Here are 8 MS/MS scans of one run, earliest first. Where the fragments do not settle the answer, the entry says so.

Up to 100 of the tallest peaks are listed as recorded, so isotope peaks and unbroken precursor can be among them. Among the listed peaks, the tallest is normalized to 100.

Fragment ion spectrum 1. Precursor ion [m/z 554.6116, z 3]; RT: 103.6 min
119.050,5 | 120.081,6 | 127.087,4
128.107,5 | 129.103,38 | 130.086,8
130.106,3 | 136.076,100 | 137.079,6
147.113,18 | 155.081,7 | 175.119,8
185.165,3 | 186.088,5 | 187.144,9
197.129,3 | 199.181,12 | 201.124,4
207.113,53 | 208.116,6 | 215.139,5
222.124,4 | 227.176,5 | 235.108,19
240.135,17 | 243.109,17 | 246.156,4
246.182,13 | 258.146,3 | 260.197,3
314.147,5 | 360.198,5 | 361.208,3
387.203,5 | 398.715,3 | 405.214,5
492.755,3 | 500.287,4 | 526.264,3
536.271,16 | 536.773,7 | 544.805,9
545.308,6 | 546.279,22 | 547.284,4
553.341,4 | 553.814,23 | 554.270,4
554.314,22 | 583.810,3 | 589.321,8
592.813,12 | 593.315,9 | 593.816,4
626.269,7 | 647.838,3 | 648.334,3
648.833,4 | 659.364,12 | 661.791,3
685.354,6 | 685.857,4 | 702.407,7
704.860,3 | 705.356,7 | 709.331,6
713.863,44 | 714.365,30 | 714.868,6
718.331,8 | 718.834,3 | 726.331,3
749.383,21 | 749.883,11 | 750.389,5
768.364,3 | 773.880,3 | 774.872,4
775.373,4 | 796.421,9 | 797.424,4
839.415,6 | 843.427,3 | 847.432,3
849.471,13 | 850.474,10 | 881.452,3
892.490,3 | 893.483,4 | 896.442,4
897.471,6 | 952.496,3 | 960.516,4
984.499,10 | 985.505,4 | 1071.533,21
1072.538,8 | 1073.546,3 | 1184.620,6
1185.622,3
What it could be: {"YAGGQLSSTHIWNAR at M+1": 0.99}
Modified residues: none
Formula: C73H109N23O22
Matched intensity: 60%
Peak annotations: immonium Y = 136.08; a2+ = 207.11; y13++ = 713.86; y13++ M+1 = 714.37; y4+ = 546.28; y14++ = 749.38; y9+ = 1071.53; b2+ = 235.11; int GGQ = 243.11; y9++ = 536.27; y5+ = 659.36; y10++ = 592.81; y14++ M+1 = 749.88; y8+ = 984.50; y10++ M+1 = 593.32; y6+ = 796.42; y9+ M+1 = 1072.54; y1+ = 175.12; y13-NH3++ = 705.36; y9++ M+1 = 536.77; y7+ = 897.47; immonium Y M+1 = 137.08; y13++ M+2 = 714.87; y10+ = 1184.62; y12++ = 685.35; a2+ M+1 = 208.12; y14++ M+2 = 750.39; y3+ = 360.20; int GQ = 186.09; int AGGQ = 314.15; y6+ M+1 = 797.42; int LS = 201.12; y4+ M+1 = 547.28; y8+ M+1 = 985.51; y12++ M+1 = 685.86; y11-H2O++ M+2 = 648.83; y10++ M+2 = 593.82; y2+ = 246.16; y11-H2O++ = 647.84; y6++ = 398.72; y11-H2O++ M+1 = 648.33; y8++ = 492.76; y10+ M+1 = 1185.62; y9+ M+2 = 1073.55; y10-H2O++ = 583.81; y13-H2O++ = 704.86

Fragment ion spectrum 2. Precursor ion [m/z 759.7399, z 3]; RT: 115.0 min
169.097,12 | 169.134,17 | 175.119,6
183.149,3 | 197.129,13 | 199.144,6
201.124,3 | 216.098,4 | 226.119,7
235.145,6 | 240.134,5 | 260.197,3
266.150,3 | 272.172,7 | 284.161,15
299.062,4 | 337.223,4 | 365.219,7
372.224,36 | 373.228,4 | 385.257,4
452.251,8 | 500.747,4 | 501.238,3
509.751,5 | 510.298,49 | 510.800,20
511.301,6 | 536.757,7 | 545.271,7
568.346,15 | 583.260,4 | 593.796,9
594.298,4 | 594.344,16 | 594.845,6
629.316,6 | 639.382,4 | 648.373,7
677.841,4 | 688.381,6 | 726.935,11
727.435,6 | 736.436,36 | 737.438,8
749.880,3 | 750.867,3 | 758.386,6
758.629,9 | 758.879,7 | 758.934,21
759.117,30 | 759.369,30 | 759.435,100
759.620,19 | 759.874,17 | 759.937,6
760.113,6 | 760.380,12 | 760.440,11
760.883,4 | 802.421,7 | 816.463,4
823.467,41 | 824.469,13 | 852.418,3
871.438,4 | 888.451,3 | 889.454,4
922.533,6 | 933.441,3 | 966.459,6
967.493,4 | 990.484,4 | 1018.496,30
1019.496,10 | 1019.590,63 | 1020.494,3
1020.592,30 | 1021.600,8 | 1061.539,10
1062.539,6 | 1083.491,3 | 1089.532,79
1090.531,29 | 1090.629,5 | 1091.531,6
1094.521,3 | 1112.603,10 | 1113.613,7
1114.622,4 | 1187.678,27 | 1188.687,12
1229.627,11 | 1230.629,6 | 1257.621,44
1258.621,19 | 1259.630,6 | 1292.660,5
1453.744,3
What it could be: {"GVFRVENSEAPAPVSPAPVPQK at M+1": 0.99}
Modified residues: none
Formula: C102H162N28O31
Matched intensity: 66%
Peak annotations: b10+ = 1089.53; y10+ = 1019.59; y10++ = 510.30; b12+ = 1257.62; y8+ = 823.47; y7+ = 736.44; y3+ = 372.22; b9+ = 1018.50; y10+ M+1 = 1020.59; b10+ M+1 = 1090.53; y12+ = 1187.68; y10++ M+1 = 510.80; b12+ M+1 = 1258.62; int PV-CO = 169.13; y12++ = 594.34; y5+ = 568.35; int PVS = 284.16; int PV = 197.13; y8+ M+1 = 824.47; y12+ M+1 = 1188.69; int AP = 169.10; a12+ = 1229.63; a10+ = 1061.54; b9+ M+1 = 1019.50; b11++ = 593.80; int PAPVS = 452.25; y7+ M+1 = 737.44; y10+ M+2 = 1021.60; b10++ = 545.27; b10-NH3++ = 536.76; b7+ = 802.42; int PAPV = 365.22; int PQ = 226.12; b6+ = 688.38; y9+ = 922.53; a10+ M+1 = 1062.54; b10+ M+2 = 1091.53; b12++ = 629.32; y10++ M+2 = 511.30; b12+ M+2 = 1259.63; a12+ M+1 = 1230.63; y12++ M+1 = 594.85; b9++ = 509.75; int APA = 240.13; y11+ = 1090.63; b9-H2O++ = 500.75; b11++ M+1 = 594.30; b8+ = 889.45; b13++ = 677.84; y3+ M+1 = 373.23; b8-H2O+ = 871.44; y6+ = 639.38; b9+ M+2 = 1020.49; b14+ = 1453.74; int PAP = 266.15; b9-NH3++ = 501.24

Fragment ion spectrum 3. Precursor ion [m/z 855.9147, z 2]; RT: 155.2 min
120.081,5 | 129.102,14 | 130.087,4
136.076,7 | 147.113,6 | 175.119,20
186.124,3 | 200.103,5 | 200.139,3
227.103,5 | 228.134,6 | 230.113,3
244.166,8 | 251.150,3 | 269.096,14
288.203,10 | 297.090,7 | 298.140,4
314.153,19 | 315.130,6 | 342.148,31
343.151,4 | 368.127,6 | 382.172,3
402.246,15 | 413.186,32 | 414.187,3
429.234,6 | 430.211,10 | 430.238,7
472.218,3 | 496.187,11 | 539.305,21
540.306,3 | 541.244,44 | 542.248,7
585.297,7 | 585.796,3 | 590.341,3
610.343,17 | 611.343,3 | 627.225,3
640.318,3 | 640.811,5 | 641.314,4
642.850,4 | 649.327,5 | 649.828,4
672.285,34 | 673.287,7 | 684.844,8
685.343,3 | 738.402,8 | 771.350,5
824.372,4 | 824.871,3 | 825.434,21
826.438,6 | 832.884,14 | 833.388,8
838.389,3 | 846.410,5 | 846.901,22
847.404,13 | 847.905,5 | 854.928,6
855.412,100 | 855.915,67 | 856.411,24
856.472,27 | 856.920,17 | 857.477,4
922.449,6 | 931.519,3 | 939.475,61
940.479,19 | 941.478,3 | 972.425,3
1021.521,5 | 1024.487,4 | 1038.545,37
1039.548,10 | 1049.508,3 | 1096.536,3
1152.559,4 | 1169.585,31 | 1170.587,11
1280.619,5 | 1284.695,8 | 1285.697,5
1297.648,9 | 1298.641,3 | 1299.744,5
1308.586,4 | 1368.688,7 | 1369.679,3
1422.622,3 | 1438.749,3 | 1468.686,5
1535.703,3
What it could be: {"C(nem)IAQMVNSQAHNIR at M+1": 0.99}
Modified residues: N-ethylmaleimide on C1
Formula: C70H116N24O22S2
Matched intensity: 78%
Peak annotations: p++ = 855.41; p++ M+1 = 855.92; y8+ = 939.48; b4+ = 541.24; y9+ = 1038.55; b5+ = 672.29; b3+ = 413.19; b2+ = 342.15; y10+ = 1169.59; p++ M+2 = 856.41; p-NH3++ = 846.90; y7+ = 825.43; y4+ = 539.31; y1+ = 175.12; a2+ = 314.15; y8+ M+1 = 940.48; p++ M+3 = 856.92; y5+ = 610.34; y3+ = 402.25; p-NH3++ M+1 = 847.40; y10+ M+1 = 1170.59; y9+ M+1 = 1039.55; int AQMV = 430.21; y2+ = 288.20; y11+ = 1297.65; y6+ = 738.40; y12++ = 684.84; b4+ M+1 = 542.25; y12+ = 1368.69; b5+ M+1 = 673.29; y10++ = 585.30; y7+ M+1 = 826.44; y8-NH3+ = 922.45; int NI = 228.13; b6+ = 771.35; y11-NH3++ = 640.81; p-NH3++ M+2 = 847.91; p-H2O++ = 846.41; y11-NH3+ = 1280.62; y11++ = 649.33; int AQ = 200.10; y9-NH3+ = 1021.52; b2+ M+1 = 343.15; b11+ = 1308.59; y11-NH3++ M+1 = 641.31; y11++ M+1 = 649.83; y10-NH3+ = 1152.56; y11+ M+1 = 1298.64; int NI-CO = 200.14; b12+ = 1422.62; b3+ M+1 = 414.19; y11-H2O++ = 640.32; y5+ M+1 = 611.34; y4+ M+1 = 540.31; y12++ M+1 = 685.34; b13+ = 1535.70; y10++ M+1 = 585.80; b8+ = 972.43; y8+ M+2 = 941.48

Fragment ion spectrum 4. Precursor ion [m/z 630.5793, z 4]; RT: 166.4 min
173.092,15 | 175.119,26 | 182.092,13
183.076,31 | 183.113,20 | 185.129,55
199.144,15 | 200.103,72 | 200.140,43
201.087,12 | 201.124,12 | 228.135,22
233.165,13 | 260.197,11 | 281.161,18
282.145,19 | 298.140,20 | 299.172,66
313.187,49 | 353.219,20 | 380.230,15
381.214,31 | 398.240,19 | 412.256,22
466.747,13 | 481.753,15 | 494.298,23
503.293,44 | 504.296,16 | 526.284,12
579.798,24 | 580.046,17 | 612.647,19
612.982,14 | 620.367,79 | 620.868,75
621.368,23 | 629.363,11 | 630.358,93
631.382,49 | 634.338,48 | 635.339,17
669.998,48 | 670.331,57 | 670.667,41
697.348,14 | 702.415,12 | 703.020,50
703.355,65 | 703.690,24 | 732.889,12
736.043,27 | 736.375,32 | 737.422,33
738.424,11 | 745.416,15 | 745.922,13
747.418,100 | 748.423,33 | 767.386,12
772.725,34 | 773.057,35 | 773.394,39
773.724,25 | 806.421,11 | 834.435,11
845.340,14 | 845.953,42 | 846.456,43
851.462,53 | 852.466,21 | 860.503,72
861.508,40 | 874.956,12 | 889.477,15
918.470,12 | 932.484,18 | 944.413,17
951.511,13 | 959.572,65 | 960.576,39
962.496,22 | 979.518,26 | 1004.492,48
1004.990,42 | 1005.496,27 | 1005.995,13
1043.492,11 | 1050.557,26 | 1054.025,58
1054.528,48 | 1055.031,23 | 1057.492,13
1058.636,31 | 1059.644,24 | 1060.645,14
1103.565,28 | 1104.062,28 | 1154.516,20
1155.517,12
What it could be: {"LAQVVGDSHFTAELAQNSFDKLK at M+1": 0.99}
Modified residues: none
Formula: C112H176N30O36
Matched intensity: 41%
Peak annotations: int AQV = 299.17; y19+++ M+1 = 703.36; y19++ = 1054.03; y18+++ M+1 = 670.33; b2+ = 185.13; y7+ = 851.46; y19+++ = 703.02; b3+ = 313.19; y18+++ = 670.00; y18++ = 1004.49; y19++ M+1 = 1054.53; y18++ M+1 = 1004.99; y18+++ M+2 = 670.67; y6+ = 737.42; y20+++ M+1 = 736.38; y20++ = 1103.57; y20++ M+1 = 1104.06; y18++ M+2 = 1005.50; y20+++ = 736.04; y8+ = 979.52; y9+ = 1050.56; y19+++ M+2 = 703.69; y19++ M+2 = 1055.03; b5-NH3+ = 494.30; b4+ = 412.26; y8-NH3+ = 962.50; y7+ M+1 = 852.47; y16+++ = 612.65; int AQVV = 398.24; y8-NH3++ = 481.75; y16+++ M+1 = 612.98; y18++ M+3 = 1006.00; b20-NH3++ = 1057.49; y15++ = 874.96; y16++ = 918.47; y13++ = 732.89; y14++ = 806.42; y2+ = 260.20; y6+ M+1 = 738.42

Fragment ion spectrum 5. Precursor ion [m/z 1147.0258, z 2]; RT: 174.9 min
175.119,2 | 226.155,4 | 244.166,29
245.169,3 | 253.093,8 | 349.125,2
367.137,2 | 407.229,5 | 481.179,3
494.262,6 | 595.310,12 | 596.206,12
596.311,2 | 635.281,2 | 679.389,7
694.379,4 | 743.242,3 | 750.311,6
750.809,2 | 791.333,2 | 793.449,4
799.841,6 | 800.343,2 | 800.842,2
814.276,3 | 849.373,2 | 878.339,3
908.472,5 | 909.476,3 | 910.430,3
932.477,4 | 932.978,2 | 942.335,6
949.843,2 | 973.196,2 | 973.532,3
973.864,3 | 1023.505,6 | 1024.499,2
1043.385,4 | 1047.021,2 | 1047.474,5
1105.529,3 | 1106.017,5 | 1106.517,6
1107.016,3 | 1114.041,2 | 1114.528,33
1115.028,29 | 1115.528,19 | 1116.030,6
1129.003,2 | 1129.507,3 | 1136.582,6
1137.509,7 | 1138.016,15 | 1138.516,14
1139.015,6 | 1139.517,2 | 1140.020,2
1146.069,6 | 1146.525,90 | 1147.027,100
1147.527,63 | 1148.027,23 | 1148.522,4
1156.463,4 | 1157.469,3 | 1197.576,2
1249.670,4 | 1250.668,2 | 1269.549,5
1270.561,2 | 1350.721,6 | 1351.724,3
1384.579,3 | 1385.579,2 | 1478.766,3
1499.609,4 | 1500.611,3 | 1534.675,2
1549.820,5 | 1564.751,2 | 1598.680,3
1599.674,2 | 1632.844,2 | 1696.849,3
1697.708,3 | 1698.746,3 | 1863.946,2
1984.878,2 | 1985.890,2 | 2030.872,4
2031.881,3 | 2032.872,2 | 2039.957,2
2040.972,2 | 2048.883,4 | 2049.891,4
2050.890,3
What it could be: {"HDNNDM(ox)AQTLLDDVVTSYPK at M+1": 0.99}
Modified residues: oxidation on M6
Formula: C96H150N26O37S
Matched intensity: 89%
Peak annotations: p++ M+1 = 1147.03; p++ = 1146.53; p++ M+2 = 1147.53; p-CH4SO++ = 1114.53; y2+ = 244.17; p-CH4SO++ M+1 = 1115.03; p++ M+3 = 1148.03; p-CH4SO++ M+2 = 1115.53; p-NH3++ = 1138.02; p-NH3++ M+1 = 1138.52; b5+ = 596.21; y5+ = 595.31; b2+ = 253.09; p-H2O++ = 1137.51; b8+ = 942.34; y4+ = 494.26; p-NH3++ M+2 = 1139.02; y9+ = 1023.51; y12+ = 1350.72; b13++ = 750.31; y10+ = 1136.58; b14++ = 799.84; p-CH4SO++ M+3 = 1116.03; y14+ = 1549.82; y3+ = 407.23; y8+ = 908.47; b11+ = 1269.55; b18+ = 2048.88; b10+ = 1156.46; y7+ = 793.45; y11+ = 1249.67; y2-H2O+ = 226.16; y6+ = 694.38; b18-H2O+ = 2030.87; b18+ M+1 = 2049.89; b13+ = 1499.61; b9+ = 1043.39; b14+ = 1598.68; y15+ = 1696.85; y12+ M+1 = 1351.72; b4+ = 481.18; b12+ = 1384.58; b7+ = 814.28; b6+ = 743.24; b18-H2O+ M+1 = 2031.88; y13+ = 1478.77; b13+ M+1 = 1500.61; b18+ M+2 = 2050.89; b10+ M+1 = 1157.47; y8+ M+1 = 909.48; b8-CH4SO+ = 878.34; y2+ M+1 = 245.17; y11+ M+1 = 1250.67; b18-CH4SO+ = 1984.88; b11++ = 635.28; y15-CH4SO+ = 1632.84; b12+ M+1 = 1385.58; b14+ M+1 = 1599.67; b14++ M+2 = 800.84; b15++ = 849.37; p-NH3++ M+3 = 1139.52; b14-NH3++ = 791.33; y18+ M+1 = 2040.97; b14++ M+1 = 800.34; b13++ M+1 = 750.81; y5+ M+1 = 596.31; y18+ = 2039.96; b3+ = 367.14; b18-CH4SO+ M+1 = 1985.89; b3-H2O+ = 349.13; b11+ M+1 = 1270.56; b14-CH4SO+ = 1534.68; b18-H2O+ M+2 = 2032.87

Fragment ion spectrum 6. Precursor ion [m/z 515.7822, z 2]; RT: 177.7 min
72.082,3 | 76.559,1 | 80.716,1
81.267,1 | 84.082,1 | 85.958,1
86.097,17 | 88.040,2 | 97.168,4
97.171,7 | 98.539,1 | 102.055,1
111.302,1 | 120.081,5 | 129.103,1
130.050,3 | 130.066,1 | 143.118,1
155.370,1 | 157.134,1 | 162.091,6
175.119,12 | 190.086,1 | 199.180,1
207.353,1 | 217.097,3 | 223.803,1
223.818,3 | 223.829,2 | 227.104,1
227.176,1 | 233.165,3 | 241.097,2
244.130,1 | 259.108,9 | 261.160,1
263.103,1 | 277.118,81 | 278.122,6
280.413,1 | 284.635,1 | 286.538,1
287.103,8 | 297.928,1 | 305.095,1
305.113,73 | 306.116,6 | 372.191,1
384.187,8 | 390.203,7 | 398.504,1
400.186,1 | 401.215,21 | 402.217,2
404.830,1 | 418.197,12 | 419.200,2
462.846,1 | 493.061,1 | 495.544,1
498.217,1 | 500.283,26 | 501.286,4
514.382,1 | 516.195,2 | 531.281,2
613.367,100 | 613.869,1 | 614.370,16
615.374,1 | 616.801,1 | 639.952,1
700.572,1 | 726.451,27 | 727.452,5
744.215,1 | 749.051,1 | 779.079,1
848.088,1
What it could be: {"(ac)-DFILVPER": 0.70}
Peak annotations: y5+ = 613.37; a2+ = 277.12; b2+ = 305.11; y6+ = 726.45; y4+ = 500.28; y3+ = 401.22; immonium L/I = 86.10; y5+ M+1 = 614.37; y1+ = 175.12; b3+ = 418.20; b2-H2O+ = 287.10; y3-NH3+ = 384.19; a3+ = 390.20; a2+ M+1 = 278.12; b2+ M+1 = 306.12; immonium F = 120.08; y6+ M+1 = 727.45; y4+ M+1 = 501.29; immonium V = 72.08; a1+ = 130.05; int FI-CO = 233.17; immonium D = 88.04; b3+ M+1 = 419.20; b4+ = 531.28; y3+ M+1 = 402.22; int FI = 261.16; int IL = 227.18; int IL-CO = 199.18; y5+ M+2 = 615.37; b3-H2O+ = 400.19; int PE = 227.10; immonium E = 102.06

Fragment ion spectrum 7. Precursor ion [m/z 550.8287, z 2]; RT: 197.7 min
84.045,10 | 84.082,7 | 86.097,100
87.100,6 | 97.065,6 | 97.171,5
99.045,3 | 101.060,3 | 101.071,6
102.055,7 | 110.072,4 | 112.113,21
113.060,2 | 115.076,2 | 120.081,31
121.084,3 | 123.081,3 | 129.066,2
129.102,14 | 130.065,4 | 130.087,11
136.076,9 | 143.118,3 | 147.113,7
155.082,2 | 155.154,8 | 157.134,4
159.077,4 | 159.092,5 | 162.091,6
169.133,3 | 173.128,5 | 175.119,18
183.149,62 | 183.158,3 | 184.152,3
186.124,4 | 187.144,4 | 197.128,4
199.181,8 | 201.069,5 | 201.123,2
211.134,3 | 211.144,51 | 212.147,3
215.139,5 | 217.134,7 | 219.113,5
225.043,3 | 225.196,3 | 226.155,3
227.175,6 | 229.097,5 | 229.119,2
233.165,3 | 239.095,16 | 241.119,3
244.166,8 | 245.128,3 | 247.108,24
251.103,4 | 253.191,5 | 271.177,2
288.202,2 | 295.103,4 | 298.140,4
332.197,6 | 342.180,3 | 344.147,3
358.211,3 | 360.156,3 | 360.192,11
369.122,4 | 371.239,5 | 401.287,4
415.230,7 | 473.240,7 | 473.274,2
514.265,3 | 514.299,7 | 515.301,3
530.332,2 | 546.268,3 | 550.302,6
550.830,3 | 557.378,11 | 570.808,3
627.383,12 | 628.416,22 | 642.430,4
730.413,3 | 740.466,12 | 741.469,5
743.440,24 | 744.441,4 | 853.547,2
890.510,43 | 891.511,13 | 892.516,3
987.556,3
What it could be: not identified

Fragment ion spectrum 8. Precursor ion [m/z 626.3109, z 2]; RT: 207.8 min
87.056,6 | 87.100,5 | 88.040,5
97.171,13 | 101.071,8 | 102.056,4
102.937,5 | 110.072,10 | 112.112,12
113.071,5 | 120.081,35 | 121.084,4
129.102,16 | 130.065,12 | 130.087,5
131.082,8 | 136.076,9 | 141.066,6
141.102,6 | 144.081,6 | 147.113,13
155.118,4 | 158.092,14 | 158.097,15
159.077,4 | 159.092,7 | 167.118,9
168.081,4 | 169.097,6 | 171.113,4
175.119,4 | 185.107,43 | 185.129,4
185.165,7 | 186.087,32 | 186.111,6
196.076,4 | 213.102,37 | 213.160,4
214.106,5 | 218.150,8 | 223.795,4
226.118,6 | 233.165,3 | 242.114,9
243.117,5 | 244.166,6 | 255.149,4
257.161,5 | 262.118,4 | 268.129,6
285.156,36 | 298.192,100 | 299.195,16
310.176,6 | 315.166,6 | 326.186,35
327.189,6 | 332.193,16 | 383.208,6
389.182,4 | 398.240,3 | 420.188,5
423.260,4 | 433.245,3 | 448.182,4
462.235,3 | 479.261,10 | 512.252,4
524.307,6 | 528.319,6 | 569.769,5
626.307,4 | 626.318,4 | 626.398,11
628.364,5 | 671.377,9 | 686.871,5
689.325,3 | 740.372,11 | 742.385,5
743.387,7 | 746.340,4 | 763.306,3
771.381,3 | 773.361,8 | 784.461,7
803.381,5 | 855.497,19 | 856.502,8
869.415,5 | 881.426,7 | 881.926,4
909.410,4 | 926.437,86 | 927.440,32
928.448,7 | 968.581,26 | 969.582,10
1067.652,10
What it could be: {"(+26)-LWGENFFNAK": 0.70}
Peak annotations: a2+ = 298.19; y8+ = 926.44; immonium F = 120.08; b2+ = 326.19; y8+ M+1 = 927.44; a2+ M+1 = 299.20; y3+ = 332.19; y1-H2O+ = 129.10; y1+ = 147.11; a1+ = 112.11; y6+ = 740.37; y4+ = 479.26; y2+ = 218.15; b6+ = 773.36; y8+ M+2 = 928.45; immonium W = 159.09; immonium N = 87.06; y3-NH3+ = 315.17; b2+ M+1 = 327.19; b3+ = 383.21; y1-NH3+ = 130.09; y7+ = 869.42; y8-NH3+ = 909.41; p++ = 626.31; immonium E = 102.06; b4+ = 512.25; int GENF = 448.18; immonium F M+1 = 121.08; y4-NH3+ = 462.24

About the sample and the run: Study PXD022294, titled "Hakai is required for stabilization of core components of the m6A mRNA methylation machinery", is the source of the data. Taxon: Drosophila melanogaster. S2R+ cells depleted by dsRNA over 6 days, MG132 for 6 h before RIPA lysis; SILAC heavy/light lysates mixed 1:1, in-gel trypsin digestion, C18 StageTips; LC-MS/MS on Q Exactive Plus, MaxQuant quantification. Sample details: strain: S2R+; material: cells; genotype: control knockdown (lacZ dsRNA). Proteolysis: trypsin. Fragmentation: HCD; instrument: Q Exactive Plus.